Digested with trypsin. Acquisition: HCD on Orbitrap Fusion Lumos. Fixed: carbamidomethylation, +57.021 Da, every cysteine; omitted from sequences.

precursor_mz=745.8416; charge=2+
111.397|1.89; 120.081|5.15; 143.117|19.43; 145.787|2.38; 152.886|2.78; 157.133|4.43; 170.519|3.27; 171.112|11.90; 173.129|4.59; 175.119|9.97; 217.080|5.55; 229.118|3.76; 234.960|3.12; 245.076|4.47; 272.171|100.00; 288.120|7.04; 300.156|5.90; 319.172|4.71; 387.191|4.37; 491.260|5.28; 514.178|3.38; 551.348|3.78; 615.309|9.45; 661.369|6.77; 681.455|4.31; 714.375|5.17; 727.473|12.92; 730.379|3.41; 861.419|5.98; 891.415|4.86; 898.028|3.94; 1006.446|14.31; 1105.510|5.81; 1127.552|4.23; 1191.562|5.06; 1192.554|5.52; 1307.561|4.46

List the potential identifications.
AVESNEM[Oxidation]VDIDPR
ID confidence: near certain, 99%

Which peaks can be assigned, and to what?
143.12: a2
171.11: b2
175.12: y1
217.08: internal-ES
229.12: internal-VE
272.17: y2
300.16: b3
387.19: b4
615.31: y5
714.38: y6
861.42: y7